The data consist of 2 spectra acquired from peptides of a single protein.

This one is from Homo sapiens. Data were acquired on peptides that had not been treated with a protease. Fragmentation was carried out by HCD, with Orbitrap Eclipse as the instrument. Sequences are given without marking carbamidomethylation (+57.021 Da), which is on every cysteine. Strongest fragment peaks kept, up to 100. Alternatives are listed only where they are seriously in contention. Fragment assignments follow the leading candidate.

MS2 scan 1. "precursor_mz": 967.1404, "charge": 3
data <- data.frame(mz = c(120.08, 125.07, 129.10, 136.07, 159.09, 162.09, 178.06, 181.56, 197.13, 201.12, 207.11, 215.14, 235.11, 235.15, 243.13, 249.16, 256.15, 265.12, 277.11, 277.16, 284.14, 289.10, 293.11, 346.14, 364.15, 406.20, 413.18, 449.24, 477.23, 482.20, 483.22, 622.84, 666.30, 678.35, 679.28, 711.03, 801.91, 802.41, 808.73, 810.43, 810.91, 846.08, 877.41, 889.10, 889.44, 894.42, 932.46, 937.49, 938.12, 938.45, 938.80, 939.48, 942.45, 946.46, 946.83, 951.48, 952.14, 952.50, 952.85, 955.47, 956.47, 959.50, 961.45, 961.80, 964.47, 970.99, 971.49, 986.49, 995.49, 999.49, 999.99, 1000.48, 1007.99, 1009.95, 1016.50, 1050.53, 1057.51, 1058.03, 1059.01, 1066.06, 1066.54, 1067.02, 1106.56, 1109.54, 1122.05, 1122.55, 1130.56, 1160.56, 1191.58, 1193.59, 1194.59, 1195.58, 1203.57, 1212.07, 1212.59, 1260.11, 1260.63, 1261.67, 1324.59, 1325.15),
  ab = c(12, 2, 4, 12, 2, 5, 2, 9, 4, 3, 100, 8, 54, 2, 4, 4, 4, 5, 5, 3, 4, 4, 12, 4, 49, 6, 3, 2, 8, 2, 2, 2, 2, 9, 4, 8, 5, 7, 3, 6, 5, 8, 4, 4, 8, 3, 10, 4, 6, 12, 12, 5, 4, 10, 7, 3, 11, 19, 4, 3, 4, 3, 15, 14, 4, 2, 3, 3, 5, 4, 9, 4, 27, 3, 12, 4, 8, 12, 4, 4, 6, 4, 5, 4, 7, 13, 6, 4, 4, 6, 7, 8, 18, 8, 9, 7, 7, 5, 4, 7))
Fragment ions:
m/z 120.08: imm(F)
m/z 136.07: imm(Y)
m/z 159.09: imm(W)
m/z 197.13: int. VP
m/z 207.11: a2
m/z 215.14: int. EI-CO
m/z 235.11: b2
m/z 243.13: int. EI
m/z 265.12: int. YE-CO
m/z 289.10: int. CQ
m/z 293.11: int. YE
m/z 346.14: b3-H2O
m/z 364.15: b3
m/z 406.20: int. EIY
m/z 413.18: int. PWE
m/z 449.24: a4
m/z 477.23: b4
m/z 679.28: y5
m/z 801.91: y13-NH3++
m/z 802.41: y13-NH3++ isotope
m/z 810.43: y13++
m/z 894.42: y7
m/z 961.45: parent-NH3+++
m/z 1007.99: y16-NH3++
m/z 1016.50: y16++
m/z 1057.51: y17-NH3++
m/z 1066.06: y17++
m/z 1106.56: y9
m/z 1122.05: y18-NH3++
m/z 1122.55: y18-NH3++ isotope
m/z 1130.56: y18++
m/z 1193.59: y10
m/z 1194.59: y10 isotope
m/z 1203.57: y19-NH3++
m/z 1260.11: b20-H2O++
m/z 1260.63: b20-NH3++
Hits: {"SFEIYEVPWENRRSLVKSRCQES": 0.99}

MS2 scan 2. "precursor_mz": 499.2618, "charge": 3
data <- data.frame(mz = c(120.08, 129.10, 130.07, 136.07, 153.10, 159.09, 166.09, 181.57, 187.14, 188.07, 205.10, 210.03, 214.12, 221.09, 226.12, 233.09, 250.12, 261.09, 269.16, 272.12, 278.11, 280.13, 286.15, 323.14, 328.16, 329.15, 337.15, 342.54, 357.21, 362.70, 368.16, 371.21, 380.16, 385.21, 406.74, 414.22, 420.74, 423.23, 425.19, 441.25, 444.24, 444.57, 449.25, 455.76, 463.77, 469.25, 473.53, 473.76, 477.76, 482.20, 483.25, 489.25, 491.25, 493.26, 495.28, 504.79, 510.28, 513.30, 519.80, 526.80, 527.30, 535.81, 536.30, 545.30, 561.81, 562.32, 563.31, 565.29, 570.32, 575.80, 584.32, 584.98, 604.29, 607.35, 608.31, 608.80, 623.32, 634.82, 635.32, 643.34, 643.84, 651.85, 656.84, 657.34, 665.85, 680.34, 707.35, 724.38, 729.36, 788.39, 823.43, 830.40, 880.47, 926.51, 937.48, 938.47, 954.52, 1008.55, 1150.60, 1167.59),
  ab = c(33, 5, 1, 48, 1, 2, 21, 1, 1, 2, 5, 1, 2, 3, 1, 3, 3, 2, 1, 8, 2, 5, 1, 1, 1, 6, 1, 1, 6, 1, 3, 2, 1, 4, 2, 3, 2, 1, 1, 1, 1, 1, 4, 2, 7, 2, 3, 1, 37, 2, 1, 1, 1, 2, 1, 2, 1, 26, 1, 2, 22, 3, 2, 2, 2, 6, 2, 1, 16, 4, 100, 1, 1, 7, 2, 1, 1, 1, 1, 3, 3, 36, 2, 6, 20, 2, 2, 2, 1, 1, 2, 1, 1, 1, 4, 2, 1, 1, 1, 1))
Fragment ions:
m/z 120.08: imm(F)
m/z 136.07: imm(Y)
m/z 166.09: y1
m/z 214.12: int. VN
m/z 250.12: int. NY-CO
m/z 278.11: int. NY
m/z 328.16: int. GGVN
m/z 329.15: y2
m/z 362.70: b6-NH3++
m/z 371.21: b6++
m/z 420.74: b7++
m/z 449.25: b8++
m/z 469.25: b9-NH3++
m/z 477.76: b9++
m/z 493.26: parent-H2O+++
m/z 495.28: b4-NH3
m/z 527.30: b10++
m/z 575.80: b11-NH3++
m/z 584.32: b11++
m/z 634.82: y11++
m/z 635.32: y11++ isotope
m/z 656.84: b12-H2O++
m/z 657.34: b12-NH3++
m/z 665.85: b12++
m/z 724.38: b6-NH3
m/z 880.47: b8-NH3
m/z 954.52: b9
m/z 1150.60: b11-NH3
Hits: {"RARQQTVGGVNYF": 0.99}

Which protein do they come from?
Cystatin-SN (CST1, P01037).

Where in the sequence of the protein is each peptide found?
RARQQTVGGVNYF (72-84), SFEIYEVPWENRRSLVKSRCQES (119-141).

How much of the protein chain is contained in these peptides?
36 of 141 residues (26%).